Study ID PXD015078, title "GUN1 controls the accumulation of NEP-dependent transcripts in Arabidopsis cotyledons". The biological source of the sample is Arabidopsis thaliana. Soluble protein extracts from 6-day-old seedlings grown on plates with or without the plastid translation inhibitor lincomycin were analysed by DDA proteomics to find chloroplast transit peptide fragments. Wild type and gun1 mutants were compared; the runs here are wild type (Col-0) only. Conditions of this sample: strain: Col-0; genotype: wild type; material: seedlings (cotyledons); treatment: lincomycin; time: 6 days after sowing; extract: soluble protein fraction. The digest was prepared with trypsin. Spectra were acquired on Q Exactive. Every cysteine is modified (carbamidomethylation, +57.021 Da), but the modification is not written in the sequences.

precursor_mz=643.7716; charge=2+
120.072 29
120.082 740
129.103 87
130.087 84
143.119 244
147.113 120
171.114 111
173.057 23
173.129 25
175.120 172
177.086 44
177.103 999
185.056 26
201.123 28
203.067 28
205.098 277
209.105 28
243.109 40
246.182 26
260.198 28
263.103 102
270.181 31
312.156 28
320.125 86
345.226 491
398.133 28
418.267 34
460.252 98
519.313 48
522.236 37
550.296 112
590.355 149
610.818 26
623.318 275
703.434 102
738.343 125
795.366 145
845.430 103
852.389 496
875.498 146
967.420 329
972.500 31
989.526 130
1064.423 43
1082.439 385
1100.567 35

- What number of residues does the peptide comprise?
  The peptide is 12 residues long.

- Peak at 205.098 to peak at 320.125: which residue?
  Gap of 115.027 observed, consistent with residue mass 115.027 for aspartate (D).

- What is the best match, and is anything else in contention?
  GFDDGGDYDGIR (99%)

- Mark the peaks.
  120.08: Imm-F, 143.12: internal GI-CO, 171.11: internal GI, 173.06: internal DG, 175.12: y1, 177.10: a2, 205.10: b2, 263.10: internal FD, 320.13: b3, 345.23: y3, 460.25: y4, 623.32: y5, 738.34: y6, 795.37: y7, 852.39: y8, 967.42: y9, 1064.42: y10-H2O, 1082.44: y10